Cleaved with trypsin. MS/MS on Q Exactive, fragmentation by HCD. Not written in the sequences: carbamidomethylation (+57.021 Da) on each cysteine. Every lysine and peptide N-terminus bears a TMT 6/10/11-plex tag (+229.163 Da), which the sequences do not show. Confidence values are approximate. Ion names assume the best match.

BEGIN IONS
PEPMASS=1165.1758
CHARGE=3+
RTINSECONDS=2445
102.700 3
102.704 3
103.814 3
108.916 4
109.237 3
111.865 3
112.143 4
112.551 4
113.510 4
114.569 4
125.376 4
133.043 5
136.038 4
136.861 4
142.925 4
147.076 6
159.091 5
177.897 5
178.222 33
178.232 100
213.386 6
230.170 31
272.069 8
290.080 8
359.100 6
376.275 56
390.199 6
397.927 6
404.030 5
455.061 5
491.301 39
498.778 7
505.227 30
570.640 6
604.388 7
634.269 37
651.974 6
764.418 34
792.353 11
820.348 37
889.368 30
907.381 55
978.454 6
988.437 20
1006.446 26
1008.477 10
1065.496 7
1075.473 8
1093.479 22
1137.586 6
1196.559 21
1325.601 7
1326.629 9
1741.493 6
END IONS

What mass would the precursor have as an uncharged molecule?
From (m/z − 1.00728) × 3 we get 3492.506 Da.

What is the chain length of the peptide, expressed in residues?
Peptide length = 26 residues.

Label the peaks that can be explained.
y1 at 376.275, b5 at 907.381, y2 at 491.301, b3 at 634.269, b4 at 820.348, y4 at 764.418, cleaved tag at 230.170, b5-18 at 889.368, b2 at 505.227, b6 at 1006.446, b7 at 1093.479, y8 at 1196.559, b6-18 at 988.437, a4 at 792.353, y6 at 1008.477, int(EC-18) at 272.069, int(EC) at 290.080, b7-18 at 1075.473, y9 at 1325.601, y3 at 604.388, a6 at 978.454, b1 at 390.199, imm(C(cam)) at 133.043, imm(W) at 159.091

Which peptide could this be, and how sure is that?
CDEWSVSSNGQIECESAESTEDCIDK
Reliability: 0.99
Lower-ranked matches: n/a

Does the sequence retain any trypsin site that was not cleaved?
No.

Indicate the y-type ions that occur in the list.
y1, y2, y3, y4, y6, y8 and y9.

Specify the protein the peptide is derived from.
Serotransferrin (Tf, P12346), residues 373 to 398 (shared; other genes: 1).

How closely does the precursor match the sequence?
The error is +1.3 ppm, given a calculated m/z of 1165.1742.